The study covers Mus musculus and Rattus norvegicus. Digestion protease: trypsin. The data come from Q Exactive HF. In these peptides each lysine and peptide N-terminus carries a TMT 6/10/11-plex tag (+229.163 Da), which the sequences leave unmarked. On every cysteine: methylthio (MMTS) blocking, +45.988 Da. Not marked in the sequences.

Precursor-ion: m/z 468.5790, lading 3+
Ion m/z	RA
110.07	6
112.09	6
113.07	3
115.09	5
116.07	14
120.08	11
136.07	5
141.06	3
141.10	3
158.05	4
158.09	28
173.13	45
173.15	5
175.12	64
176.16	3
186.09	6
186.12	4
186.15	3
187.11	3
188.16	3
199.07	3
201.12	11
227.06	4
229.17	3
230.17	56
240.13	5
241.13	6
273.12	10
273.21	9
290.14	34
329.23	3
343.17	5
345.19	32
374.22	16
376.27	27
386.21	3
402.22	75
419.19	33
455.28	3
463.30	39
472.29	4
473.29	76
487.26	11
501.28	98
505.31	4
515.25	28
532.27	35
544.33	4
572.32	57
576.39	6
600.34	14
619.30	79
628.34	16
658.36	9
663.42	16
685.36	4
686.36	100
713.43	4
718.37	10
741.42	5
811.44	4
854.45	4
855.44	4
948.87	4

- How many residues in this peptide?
  Length: 11 residues.

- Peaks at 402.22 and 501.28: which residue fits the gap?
  The match is valine (V): gap 99.06, residue mass 99.07.

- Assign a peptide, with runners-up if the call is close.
  DGVANVSIEDR
Chance of being right: 0.99

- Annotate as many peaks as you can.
  Imm-R-NH3 (112.09), y1-NH3 (158.09), int(SI-CO) (173.13), y1 (175.12), int(AN) (186.09), int(VS) (187.11), int(SI) (201.12), tag ion (230.17), y2-NH3 (273.12), y2 (290.14), b1 (345.19), a2 (374.22), b2 (402.22), y3 (419.19), a3 (473.29), b3 (501.28), y4 (532.27), a4 (544.33), b4 (572.32), y5 (619.30), a5 (658.36), b5 (686.36), y6 (718.37), b7-H2O (854.45), b7-NH3 (855.44)

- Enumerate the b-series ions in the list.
  b1, b2, b3, b4 and b5.

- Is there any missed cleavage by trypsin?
  No missed cleavages.

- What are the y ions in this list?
  y1, y2, y3, y4, y5 and y6.

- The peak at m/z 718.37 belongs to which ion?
  m/z 718.37 corresponds to y6, i.e. the last 6 residues (VSIEDR), charge 1+.